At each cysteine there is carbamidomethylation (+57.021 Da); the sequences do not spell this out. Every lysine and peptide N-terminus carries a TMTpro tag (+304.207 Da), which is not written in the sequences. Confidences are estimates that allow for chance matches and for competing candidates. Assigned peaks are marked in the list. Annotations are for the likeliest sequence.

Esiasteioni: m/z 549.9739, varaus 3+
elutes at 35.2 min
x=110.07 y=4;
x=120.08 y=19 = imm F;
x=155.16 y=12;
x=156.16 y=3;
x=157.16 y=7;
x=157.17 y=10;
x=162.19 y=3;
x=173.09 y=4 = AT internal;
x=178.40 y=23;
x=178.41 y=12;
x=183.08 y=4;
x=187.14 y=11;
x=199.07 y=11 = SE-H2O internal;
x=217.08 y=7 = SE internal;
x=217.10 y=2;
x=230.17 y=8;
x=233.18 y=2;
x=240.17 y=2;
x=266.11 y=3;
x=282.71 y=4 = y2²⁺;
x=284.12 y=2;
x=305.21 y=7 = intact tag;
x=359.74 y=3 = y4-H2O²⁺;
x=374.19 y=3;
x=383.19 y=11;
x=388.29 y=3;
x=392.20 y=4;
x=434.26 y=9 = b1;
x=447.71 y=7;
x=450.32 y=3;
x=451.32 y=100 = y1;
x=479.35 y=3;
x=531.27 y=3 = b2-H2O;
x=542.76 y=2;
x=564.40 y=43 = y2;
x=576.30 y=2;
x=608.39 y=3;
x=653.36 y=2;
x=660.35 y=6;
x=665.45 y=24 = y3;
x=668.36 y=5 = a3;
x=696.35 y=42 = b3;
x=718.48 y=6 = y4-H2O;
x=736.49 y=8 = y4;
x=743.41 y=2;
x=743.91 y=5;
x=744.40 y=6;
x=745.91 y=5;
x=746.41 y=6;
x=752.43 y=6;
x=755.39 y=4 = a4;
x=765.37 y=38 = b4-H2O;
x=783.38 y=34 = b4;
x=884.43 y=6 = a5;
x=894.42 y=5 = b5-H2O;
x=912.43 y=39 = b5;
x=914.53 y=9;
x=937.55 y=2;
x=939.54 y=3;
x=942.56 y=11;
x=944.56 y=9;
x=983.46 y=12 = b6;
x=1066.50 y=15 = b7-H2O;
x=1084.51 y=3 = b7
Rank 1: EDFSEATLK
Assignment confidence: 99%
Modified residues: only the fixed ones
Precursor error: -0.8 ppm
Cleavages seen: 7 of 8
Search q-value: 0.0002
Source protein: Quinone oxidoreductase PIG3 (TP53I3, Q53FA7)
Residues: 195-203
Species: Homo sapiens
Residues the ladder does not order: D2-F3

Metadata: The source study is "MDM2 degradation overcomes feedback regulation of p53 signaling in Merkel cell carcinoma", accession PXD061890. Organism(s): Homo sapiens. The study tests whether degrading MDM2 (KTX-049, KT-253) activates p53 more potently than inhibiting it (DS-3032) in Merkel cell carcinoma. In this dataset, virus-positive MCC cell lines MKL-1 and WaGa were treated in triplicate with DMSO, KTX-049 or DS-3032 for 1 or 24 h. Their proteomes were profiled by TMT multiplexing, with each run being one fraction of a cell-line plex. Proteins were proteolysed with trypsin. Mass spectrometer Orbitrap Fusion Lumos, fragmentation HCD.